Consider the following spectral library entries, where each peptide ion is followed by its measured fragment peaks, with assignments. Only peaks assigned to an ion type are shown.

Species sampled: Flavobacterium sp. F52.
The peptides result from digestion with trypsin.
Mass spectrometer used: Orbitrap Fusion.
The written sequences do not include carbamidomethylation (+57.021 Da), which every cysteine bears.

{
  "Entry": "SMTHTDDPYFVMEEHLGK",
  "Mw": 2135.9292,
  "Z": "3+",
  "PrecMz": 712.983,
  "mzs": [317.217, 394.646, 422.202, 434.166, 439.173, 443.173, 454.280, 469.167, 471.739, 524.702, 527.187, 545.273, 558.235, 583.319, 598.241, 598.737, 606.604, 647.774, 673.262, 675.325, 675.825, 707.311, 732.842, 770.274, 788.286, 825.392, 840.870, 843.400, 867.326, 885.337, 909.420, 910.862, 942.468, 959.931, 967.392, 995.908, 1030.389, 1048.401, 1089.531, 1195.465, 1294.525],
  "intensities": [45, 30, 109, 31, 32, 159, 32, 33, 163, 110, 69, 70, 62, 249, 123, 140, 28, 39, 39, 89, 107, 26, 44, 66, 622, 45, 29, 999, 38, 357, 45, 86, 528, 89, 35, 49, 79, 520, 198, 89, 28],
  "label": ["y3", "b7²⁺", "y7²⁺", "b8-H2O²⁺", "b4-H2O", "b8²⁺", "y4", "int HTDD", "y8²⁺", "b9²⁺", "int MEEH", "y9²⁺", "b5", "y5", "b10²⁺", "b10²⁺ isotope", "y15³⁺", "b11²⁺", "b6", "y11²⁺", "y11²⁺ isotope", "parent-NH3³⁺", "y12²⁺", "b7-H2O", "b7", "y7-H2O", "y14²⁺", "y7", "b8-H2O", "b8", "y15²⁺", "b15²⁺", "y8", "y16²⁺", "b16²⁺", "b17²⁺", "b9-H2O", "b9", "y9", "b10", "b11"]
}
Confidence: high